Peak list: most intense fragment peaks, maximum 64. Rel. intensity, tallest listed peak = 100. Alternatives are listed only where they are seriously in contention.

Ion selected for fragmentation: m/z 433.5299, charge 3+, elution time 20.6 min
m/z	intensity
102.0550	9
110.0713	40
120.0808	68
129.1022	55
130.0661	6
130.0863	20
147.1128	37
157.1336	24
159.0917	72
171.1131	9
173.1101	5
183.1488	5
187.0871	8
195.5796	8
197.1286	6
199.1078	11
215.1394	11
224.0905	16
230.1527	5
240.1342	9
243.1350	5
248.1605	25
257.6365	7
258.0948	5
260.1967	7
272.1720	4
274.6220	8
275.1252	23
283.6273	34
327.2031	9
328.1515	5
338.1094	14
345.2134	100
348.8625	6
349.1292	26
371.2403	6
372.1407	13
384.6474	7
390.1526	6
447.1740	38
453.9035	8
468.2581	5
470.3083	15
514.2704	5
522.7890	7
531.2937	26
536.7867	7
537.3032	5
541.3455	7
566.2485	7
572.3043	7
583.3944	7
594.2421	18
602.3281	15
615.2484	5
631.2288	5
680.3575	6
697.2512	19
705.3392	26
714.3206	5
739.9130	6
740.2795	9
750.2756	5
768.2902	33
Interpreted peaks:
y1 +K 147.1128
y2 +T 248.1605
y3 +P 345.2134
y3^2+ 173.1101
y4 +W 531.2937
y5 +A 602.3281
y6 +C 705.3392
b2 +HH 275.1252
b3 +D 390.1526
b3^2+ 195.5796
b4 +G 447.1740
b4^2+ 224.0905
b5 +F 594.2421
b6 +C 697.2512
b6^2+ 349.1292
b7 +A 768.2902
b7^2+ 384.6474
y1-H2O 129.1022
y1-NH3 130.0863
y2-H2O 230.1527
y3-H2O 327.2031
y4-NH3 514.2704
y4-NH3^2+ 257.6365
b3-H2O 372.1407
b7-H2O 750.2756
a5 566.2485
int PT-CO 171.1131
int PT 199.1078
imm(H) 110.0713
imm(F) 120.0808
imm(W) 159.0917
ID: HHDGFCAWPTK [near certain]
Formula: C59H79N17O15S
Monoisotopic mass: 1297.5662 Da
Precursor mass error: +1.3 ppm
Matched intensity: 73%
Bond coverage: 9 of 10
Species: Akkermansia muciniphila
Observed mass: 1297.568 Da
Residues the ladder does not order: none

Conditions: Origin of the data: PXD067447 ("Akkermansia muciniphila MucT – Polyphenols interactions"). The sample is from Akkermansia muciniphila ATCC BAA-835. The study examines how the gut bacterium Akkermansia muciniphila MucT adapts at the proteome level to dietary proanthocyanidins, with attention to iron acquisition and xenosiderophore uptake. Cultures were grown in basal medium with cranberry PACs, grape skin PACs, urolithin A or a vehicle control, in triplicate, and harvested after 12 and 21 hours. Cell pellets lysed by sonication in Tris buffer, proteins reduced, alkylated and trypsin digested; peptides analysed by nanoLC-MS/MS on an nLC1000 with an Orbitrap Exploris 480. Sample conditions: strain: MucT (ATCC BAA-835); material: cells; medium: basal medium; treatment: vehicle control; time: 12 h. Enzyme: trypsin. Acquired on Orbitrap Exploris 480 with HCD.